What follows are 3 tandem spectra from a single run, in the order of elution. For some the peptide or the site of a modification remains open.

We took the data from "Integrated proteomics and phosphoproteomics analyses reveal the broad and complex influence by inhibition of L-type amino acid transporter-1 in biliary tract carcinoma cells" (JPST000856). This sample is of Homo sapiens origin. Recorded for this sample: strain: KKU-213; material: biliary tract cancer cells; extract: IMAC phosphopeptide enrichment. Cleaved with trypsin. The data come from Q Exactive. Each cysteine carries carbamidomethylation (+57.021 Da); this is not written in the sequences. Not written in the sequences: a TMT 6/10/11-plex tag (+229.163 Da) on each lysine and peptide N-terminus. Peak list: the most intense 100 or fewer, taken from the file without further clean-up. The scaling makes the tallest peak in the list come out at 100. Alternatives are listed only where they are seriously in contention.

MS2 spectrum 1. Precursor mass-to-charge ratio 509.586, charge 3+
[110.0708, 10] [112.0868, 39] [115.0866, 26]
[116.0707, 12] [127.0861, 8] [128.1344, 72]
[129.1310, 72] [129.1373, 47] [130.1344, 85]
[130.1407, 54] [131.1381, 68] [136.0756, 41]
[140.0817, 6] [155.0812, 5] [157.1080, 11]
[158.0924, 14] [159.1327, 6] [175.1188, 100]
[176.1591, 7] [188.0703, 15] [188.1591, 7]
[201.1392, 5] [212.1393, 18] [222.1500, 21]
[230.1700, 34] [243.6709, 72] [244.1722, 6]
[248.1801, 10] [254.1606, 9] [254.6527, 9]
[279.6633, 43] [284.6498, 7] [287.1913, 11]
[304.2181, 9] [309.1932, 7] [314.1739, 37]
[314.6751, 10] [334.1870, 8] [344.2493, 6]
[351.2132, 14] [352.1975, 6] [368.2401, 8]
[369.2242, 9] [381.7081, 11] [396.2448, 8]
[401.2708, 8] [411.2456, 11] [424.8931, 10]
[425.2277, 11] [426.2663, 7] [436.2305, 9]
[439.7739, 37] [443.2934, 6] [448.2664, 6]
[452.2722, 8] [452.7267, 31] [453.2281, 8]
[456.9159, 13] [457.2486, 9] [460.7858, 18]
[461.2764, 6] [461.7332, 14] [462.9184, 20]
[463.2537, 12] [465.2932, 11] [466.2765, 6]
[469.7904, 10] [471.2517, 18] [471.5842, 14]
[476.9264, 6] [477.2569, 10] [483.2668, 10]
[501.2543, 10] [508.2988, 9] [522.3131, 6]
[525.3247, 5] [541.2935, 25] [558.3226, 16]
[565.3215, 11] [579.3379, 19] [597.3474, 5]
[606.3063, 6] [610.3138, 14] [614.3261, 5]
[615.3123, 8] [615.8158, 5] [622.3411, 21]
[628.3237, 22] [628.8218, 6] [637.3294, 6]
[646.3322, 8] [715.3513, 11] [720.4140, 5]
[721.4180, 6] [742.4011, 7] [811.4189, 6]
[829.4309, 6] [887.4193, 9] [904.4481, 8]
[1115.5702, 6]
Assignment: GRDS[Phospho]YGGPPRR [high, 95%]
Molecular formula: C58[13C]4H101N21[15N]O21P | Calculated monoisotopic mass: 1525.7354 Da
Fragment matches: y1 = 175.1188, y4 = 525.3247, b1 = 287.1913, b2 = 443.2934, b2^2 = 222.1500, b3 = 558.3226, b3^2 = 279.6633, y1-18 = 157.1080, y1-17 = 158.0924, y3-17 = 411.2456, y4-17^2 = 254.6527, y5-17 = 565.3215, y6-17 = 622.3411, y8-98^2 = 436.2305, b2-17 = 426.2663, b3-17 = 541.2935, b4-98^2 = 314.1739, b7-98 = 904.4481, b7-98^2 = 452.7267, b8-98^2 = 501.2543, precursor-98^3 = 476.9264, int. PPR = 351.2132, immonium R-17 = 112.0868, immonium Y = 136.0756, intact tag = 230.1700, reporter ion = 128.1344, reporter ion = 129.1310, reporter ion = 129.1373, reporter ion = 130.1344, reporter ion = 130.1407, reporter ion = 131.1381, b4-98^2 iso1 = 314.6751, b7-98^2 iso1 = 453.2281, precursor-98^3 iso1 = 477.2569

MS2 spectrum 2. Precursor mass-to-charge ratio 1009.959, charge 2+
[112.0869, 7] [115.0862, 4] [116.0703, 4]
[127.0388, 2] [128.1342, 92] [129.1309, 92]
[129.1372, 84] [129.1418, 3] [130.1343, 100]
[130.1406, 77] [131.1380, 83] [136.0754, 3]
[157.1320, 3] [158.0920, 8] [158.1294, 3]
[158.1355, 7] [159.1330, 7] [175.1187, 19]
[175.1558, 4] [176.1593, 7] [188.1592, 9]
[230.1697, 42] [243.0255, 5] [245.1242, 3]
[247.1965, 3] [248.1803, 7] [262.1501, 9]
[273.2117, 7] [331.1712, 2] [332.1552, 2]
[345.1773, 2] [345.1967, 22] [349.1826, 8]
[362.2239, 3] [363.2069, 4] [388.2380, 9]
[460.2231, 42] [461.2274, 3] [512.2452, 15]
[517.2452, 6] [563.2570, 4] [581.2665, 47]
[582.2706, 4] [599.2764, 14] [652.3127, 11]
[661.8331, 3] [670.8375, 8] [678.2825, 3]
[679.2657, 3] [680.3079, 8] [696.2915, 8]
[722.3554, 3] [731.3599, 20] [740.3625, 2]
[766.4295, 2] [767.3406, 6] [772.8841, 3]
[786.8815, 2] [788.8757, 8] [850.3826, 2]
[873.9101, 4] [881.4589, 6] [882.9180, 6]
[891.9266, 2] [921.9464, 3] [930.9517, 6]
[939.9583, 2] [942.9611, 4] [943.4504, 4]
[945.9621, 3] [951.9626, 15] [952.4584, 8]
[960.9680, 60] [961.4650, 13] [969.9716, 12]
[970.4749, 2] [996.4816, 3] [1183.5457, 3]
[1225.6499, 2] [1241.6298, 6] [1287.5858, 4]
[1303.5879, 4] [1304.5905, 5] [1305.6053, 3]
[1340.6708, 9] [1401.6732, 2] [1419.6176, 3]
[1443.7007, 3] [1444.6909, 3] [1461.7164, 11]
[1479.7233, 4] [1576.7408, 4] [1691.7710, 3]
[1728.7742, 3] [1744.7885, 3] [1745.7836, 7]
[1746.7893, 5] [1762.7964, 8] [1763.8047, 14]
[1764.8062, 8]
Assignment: DDGYSTKDS[Phospho]YSSR [very high, 98%]
Molecular formula: C76[13C]8H130N19[15N]2O34P | Calculated monoisotopic mass: 2017.9036 Da | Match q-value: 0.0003
Fragment matches: y1 = 175.1187, y2 = 262.1501, y3 = 349.1826, y4 = 512.2452, b1 = 345.1967, b2 = 460.2231, b3 = 517.2452, b4 = 680.3079, b5 = 767.3406, b7 = 1225.6499, b8 = 1340.6708, b8^2 = 670.8375, y1-17 = 158.0920, y2-17 = 245.1242, y3-18 = 331.1712, y3-17 = 332.1552, y5-98 = 581.2665, y6-98 = 696.2915, y9-98 = 1241.6298, y11-98 = 1461.7164, y11-98^2 = 731.3599, y12-98 = 1576.7408, y12-98^2 = 788.8757, b6-18 = 850.3826, b8-18^2 = 661.8331, b10-98^2 = 786.8815, b12-98^2 = 873.9101, a4 = 652.3127, precursor-98^2 = 960.9680, immonium R-17 = 112.0869, immonium Y = 136.0754, intact tag = 230.1697, reporter ion = 128.1342, reporter ion = 129.1309, reporter ion = 129.1372, reporter ion = 129.1418, reporter ion = 130.1343, reporter ion = 130.1406, reporter ion = 131.1380, b2 iso1 = 461.2274, y5-98 iso1 = 582.2706, precursor-98^2 iso1 = 961.4650

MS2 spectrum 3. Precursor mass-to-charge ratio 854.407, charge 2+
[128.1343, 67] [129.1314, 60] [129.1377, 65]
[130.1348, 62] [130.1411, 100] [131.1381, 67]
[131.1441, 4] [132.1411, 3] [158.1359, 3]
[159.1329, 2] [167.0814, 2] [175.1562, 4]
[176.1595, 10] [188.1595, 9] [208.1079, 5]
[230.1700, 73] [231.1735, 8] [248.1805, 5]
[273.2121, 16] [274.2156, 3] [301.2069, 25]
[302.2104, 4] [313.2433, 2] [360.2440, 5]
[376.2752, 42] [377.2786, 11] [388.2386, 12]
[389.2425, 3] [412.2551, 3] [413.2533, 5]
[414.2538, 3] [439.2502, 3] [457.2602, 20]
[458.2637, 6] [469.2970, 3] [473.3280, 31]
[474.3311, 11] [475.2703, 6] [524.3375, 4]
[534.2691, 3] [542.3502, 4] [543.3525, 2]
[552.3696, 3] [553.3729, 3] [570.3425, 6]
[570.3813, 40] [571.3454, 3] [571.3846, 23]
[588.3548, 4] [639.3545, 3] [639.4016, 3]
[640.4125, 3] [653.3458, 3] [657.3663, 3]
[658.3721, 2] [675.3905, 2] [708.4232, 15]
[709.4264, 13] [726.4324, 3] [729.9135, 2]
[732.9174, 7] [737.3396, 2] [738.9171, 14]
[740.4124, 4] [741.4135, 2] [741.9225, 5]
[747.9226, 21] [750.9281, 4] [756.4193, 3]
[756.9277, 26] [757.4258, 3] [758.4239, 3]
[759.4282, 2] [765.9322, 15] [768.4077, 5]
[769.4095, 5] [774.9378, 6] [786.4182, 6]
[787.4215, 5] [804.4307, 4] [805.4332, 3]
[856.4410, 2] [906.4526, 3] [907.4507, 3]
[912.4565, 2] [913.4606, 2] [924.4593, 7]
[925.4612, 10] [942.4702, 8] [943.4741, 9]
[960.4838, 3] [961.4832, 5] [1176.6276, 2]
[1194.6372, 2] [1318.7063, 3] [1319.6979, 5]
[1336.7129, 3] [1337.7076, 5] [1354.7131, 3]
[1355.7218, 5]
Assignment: ASSLSES[Phospho]S[Phospho]PPK [low, 60%]; alternatively ASSLS[Phospho]ESS[Phospho]PPK [very low, 30%]; alternatively ASSLS[Phospho]ES[Phospho]SPPK [very low, 5%]
Too few site-determining ions to place the modification firmly.
Protein: LIM domain and actin-binding protein 1 (LIMA1, Q9UHB6) | Residues: 367-377 | Protein's organism: Homo sapiens
Fragment matches, taking the likeliest candidate: y1 = 376.2752, y2 = 473.3280, y3 = 570.3813, b1 = 301.2069, b2 = 388.2386, b3 = 475.2703, b4 = 588.3548, b5 = 675.3905, b6 = 804.4307, y3-18 = 552.3696, y4-98 = 639.4016, b3-18 = 457.2602, b4-18 = 570.3425, b6-18 = 786.4182, a1 = 273.2121, a2 = 360.2440, intact tag = 230.1700, reporter ion = 128.1343, reporter ion = 129.1314, reporter ion = 129.1377, reporter ion = 130.1348, reporter ion = 130.1411, reporter ion = 131.1381, reporter ion = 131.1441, reporter ion iso1 = 132.1411, intact tag iso1 = 231.1735, a1 iso1 = 274.2156, b1 iso1 = 302.2104, y1 iso1 = 377.2786, b2 iso1 = 389.2425, b3-18 iso1 = 458.2637, y2 iso1 = 474.3311, b4-18 iso1 = 571.3454, y3 iso1 = 571.3846, b6-18 iso1 = 787.4215, b6 iso1 = 805.4332